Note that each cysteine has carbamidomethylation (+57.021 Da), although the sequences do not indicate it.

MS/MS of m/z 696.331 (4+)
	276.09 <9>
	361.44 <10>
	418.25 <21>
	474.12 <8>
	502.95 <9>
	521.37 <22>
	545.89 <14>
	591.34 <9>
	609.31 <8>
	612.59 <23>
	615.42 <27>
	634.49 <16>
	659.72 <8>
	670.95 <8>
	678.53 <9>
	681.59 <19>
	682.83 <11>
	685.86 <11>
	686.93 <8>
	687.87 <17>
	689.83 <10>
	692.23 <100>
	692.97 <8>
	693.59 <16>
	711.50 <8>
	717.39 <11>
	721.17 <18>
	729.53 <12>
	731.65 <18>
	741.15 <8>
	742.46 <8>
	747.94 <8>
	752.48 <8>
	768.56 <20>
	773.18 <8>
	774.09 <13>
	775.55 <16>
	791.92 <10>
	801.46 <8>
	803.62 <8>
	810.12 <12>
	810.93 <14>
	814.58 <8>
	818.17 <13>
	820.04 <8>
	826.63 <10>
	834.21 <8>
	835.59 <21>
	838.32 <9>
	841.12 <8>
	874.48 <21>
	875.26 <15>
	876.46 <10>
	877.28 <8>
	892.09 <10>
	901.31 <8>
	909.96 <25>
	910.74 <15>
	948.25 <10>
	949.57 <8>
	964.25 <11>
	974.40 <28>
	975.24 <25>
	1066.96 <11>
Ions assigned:
y4: 521.37
y5 +L: 634.49
y6²⁺ +S: 361.44
y7 +N: 835.59
y14²⁺: 818.17
y14³⁺: 545.89
y16³⁺ +AE: 612.59
y19³⁺ +LED: 731.65
y21³⁺ +HQ: 820.04
b5: 591.34
b15²⁺: 874.48
b16²⁺ +A: 909.96
b17²⁺ +E: 974.40
b14-H2O²⁺: 801.46
b12²⁺ or b19³⁺: 717.39
prec-H2O⁴⁺: 692.23
Proposed peptide: (pyro)-QLTHQLEDAEERADQAENSLSKMR (very high, 99%)
Chemical formula: C113H184N36O44S; Explained intensity: 39%; Bonds covered: 10 of 23; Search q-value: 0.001; Protein: Myosin-4 (unc-54, P02566); Protein positions: 1907-1930; Species: Caenorhabditis elegans; Order not shown by the fragments: Q1-T3, H4-Q5, L6-D8, A9-E10, E11-Q15, S21-R24

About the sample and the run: The specimen is from Caenorhabditis elegans. Sample conditions: strain: N2; genotype: wild type; material: whole worms; time: young adult; extract: amyloid enrichment (water-recovered, NaCl-precipitated insoluble fraction). For digestion, trypsin was used. Which instrument and fragmentation? Orbitrap Fusion Lumos and HCD. The fragment scans are low resolution (about ±0.5 m/z).